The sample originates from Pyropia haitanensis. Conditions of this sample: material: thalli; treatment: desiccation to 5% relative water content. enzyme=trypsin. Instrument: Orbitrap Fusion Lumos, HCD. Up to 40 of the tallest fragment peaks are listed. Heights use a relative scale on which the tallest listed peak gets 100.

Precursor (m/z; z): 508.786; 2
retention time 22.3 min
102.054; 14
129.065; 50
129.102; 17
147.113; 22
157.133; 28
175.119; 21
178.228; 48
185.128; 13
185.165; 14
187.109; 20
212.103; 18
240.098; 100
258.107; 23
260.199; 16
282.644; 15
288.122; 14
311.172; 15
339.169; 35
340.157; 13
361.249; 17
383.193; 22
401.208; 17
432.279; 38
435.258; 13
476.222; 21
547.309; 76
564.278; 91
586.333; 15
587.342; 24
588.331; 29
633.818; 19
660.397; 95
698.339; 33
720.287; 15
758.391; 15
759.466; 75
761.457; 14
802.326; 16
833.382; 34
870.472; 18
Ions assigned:
102.054  a1
129.102  y1-H2O
147.113  y1
240.098  b2-H2O
258.107  b2
260.199  y2
288.122  DAT internal
339.169  b3-H2O
340.157  b3-NH3
361.249  y3
401.208  LDAT internal
432.279  y4
435.258  y8-H2O 2+
547.309  y5
660.397  y6
759.466  y7
870.472  b8
Top candidate: EQVLDATIK
Match confidence: firm, 99%
Alternative assignments: none found
PTMs: none | Chemical formula: C44H77N11O16 | Monoisotopic mass: 1015.5550 Da | Intensity explained: 51% | Cleavages seen: 7 of 8 | Order not fixed by the main ion series: E1-Q2